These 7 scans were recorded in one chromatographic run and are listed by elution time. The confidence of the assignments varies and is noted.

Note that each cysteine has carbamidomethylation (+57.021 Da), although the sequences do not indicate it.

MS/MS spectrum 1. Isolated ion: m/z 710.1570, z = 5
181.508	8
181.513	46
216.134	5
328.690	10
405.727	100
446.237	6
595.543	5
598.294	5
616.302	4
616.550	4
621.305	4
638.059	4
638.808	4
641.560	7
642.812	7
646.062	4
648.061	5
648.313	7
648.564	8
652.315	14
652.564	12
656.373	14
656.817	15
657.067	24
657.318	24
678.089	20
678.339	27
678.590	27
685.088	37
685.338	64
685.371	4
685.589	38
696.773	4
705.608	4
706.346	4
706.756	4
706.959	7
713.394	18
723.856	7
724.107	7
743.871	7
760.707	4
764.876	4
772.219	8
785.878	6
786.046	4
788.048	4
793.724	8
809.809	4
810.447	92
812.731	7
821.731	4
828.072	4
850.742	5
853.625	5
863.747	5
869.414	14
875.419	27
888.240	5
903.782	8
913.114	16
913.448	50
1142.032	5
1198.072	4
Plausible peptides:
- AGSKPAVQLHAETASNTPHAGHDTTSGLPGPIAEAR (confidence 60%)
- something unlisted (confidence 40%)
What each peak is:
328.69	y6++
405.73	y8++
446.24	y4+
656.37	y6+
706.76	p-NH3^5
706.96	p-NH3^5 isotope
713.39	y7+
793.72	b24+++
810.45	y8+
875.42	b27+++
913.11	b28+++
913.45	b28+++ isotope

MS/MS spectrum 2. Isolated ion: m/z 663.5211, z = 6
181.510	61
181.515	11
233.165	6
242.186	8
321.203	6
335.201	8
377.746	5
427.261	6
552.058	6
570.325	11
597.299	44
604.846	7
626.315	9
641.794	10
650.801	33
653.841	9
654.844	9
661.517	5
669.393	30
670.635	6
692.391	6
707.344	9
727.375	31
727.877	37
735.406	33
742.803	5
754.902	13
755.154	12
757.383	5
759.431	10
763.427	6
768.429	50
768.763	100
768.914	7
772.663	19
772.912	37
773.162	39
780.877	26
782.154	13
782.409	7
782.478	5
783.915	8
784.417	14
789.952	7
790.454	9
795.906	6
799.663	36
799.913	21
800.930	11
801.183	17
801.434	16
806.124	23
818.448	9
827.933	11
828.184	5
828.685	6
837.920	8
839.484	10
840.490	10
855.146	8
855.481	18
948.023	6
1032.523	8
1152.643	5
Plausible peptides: no confident match

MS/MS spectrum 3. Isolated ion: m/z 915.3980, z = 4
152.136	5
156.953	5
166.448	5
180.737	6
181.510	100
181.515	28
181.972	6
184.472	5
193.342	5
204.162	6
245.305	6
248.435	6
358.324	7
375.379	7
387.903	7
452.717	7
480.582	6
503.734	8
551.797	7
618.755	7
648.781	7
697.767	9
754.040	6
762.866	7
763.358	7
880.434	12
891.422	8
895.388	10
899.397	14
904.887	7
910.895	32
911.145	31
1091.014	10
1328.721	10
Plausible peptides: unassigned

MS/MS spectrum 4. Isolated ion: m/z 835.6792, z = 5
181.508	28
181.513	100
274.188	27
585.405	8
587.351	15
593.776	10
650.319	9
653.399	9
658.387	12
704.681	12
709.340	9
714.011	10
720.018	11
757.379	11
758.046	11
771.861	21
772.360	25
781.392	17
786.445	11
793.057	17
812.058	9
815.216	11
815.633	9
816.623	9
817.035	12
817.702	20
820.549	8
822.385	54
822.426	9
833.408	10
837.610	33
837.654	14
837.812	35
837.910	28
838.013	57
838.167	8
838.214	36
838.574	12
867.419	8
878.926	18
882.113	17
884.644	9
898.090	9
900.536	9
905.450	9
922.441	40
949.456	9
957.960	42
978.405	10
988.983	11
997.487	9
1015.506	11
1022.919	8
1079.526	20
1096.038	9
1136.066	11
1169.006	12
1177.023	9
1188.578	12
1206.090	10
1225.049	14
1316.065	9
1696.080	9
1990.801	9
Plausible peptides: no confident match

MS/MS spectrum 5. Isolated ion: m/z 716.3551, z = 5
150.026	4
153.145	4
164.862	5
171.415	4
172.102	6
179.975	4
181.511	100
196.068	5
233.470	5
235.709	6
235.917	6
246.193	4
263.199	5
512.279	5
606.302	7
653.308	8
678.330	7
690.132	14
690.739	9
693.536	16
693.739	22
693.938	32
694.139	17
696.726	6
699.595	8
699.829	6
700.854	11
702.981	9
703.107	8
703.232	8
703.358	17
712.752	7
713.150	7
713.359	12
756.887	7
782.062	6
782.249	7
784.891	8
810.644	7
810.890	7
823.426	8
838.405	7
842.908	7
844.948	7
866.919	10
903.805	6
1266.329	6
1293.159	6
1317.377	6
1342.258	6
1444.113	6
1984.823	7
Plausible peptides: none found

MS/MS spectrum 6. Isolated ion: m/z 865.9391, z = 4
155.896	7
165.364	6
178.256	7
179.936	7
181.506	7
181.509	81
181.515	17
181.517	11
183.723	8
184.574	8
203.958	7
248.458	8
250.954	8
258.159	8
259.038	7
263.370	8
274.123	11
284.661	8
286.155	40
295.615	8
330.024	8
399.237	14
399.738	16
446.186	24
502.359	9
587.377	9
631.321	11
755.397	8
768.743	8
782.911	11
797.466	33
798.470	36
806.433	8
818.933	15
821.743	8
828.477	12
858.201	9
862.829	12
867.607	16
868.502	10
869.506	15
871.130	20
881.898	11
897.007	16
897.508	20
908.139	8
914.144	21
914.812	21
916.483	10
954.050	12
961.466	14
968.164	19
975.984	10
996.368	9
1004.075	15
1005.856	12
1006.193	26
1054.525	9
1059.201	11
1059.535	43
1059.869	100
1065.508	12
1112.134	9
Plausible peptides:
- VWCLYECDNTITIHGPDRLVLLTPNFSVK (confidence 60%)
- something unlisted (confidence 40%)
What each peak is:
258.16	a2+
286.16	b2+
446.19	b3+
828.48	y15++
897.01	y16++
897.51	y16++ isotope
968.16	y25+++
1004.08	y18++
1005.86	y26+++
1006.19	y26+++ isotope
1059.20	y27+++

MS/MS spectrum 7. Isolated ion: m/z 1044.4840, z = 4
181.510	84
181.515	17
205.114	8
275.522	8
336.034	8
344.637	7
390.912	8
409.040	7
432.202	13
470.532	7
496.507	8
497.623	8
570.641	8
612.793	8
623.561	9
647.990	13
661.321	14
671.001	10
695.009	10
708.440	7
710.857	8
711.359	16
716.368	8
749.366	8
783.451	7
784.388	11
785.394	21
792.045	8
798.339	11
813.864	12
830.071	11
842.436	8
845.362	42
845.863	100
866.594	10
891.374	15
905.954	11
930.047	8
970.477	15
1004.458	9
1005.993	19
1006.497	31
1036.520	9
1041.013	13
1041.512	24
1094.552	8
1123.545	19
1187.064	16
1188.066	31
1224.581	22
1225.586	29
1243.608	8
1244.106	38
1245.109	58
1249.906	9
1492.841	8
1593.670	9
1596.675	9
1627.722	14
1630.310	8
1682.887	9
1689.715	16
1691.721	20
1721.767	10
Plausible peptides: no reliable match

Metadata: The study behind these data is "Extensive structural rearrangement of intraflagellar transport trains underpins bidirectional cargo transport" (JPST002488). The sample comes from Chlamydomonas reinhardtii. Sample conditions: strain: CC-4422 (dhc1b-3, mt+); genotype: dhc1b-3 temperature-sensitive dynein-2 heavy chain mutant; material: cilia; treatment: 34 °C for 10 hours, in situ DSSO cross-linking; medium: Tris-acetate-phosphate (TAP); extract: DSSO cross-linked peptides, size exclusion chromatography fraction; fraction: SEC A4. Cleaved with trypsin. Tandem mass spectra were obtained on Orbitrap Eclipse.